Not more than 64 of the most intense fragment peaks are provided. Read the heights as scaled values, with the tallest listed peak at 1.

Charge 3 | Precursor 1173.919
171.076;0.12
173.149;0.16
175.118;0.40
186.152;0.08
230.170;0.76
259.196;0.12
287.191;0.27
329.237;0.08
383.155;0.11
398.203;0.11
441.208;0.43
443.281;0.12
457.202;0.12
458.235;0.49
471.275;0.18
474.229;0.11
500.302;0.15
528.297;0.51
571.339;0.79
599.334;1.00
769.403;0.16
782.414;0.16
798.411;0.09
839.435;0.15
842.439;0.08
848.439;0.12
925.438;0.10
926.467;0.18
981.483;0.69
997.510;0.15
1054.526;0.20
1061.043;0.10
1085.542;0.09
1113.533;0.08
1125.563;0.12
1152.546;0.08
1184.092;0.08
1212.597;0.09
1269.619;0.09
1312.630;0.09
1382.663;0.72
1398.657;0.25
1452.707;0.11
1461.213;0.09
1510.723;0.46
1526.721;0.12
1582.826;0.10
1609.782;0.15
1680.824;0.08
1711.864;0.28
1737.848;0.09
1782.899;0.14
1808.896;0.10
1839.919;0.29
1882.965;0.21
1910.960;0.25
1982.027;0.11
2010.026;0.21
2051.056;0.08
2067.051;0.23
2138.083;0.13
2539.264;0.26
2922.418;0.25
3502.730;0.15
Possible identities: not identified

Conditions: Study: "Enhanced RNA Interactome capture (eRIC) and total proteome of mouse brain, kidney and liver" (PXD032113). The sample comes from Mus musculus. Peptides were produced with trypsin as the protease. Run on Orbitrap Fusion Lumos.